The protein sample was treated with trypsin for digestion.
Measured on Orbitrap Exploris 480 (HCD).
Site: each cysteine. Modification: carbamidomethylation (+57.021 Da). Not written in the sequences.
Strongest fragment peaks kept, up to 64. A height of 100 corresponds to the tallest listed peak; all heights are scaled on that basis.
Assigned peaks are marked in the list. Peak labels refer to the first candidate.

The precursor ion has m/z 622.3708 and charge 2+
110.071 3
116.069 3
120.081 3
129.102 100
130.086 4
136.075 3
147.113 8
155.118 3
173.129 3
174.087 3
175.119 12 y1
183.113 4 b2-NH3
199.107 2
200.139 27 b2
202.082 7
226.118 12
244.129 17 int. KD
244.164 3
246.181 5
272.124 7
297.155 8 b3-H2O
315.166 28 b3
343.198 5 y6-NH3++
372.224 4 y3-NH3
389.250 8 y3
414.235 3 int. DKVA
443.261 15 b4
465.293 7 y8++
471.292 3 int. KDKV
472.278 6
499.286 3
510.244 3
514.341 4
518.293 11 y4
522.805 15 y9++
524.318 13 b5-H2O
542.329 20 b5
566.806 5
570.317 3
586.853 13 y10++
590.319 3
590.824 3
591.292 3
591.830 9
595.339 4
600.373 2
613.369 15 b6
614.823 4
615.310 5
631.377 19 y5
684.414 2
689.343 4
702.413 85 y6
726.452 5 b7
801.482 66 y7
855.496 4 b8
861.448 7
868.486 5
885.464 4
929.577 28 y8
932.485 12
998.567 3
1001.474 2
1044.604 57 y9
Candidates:
* AKDKVALETLR (confidence 0.99)
Error: -2.0 ppm
Intensity explained: 65%
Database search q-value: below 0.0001
Precursor neutral mass: 1242.727 Da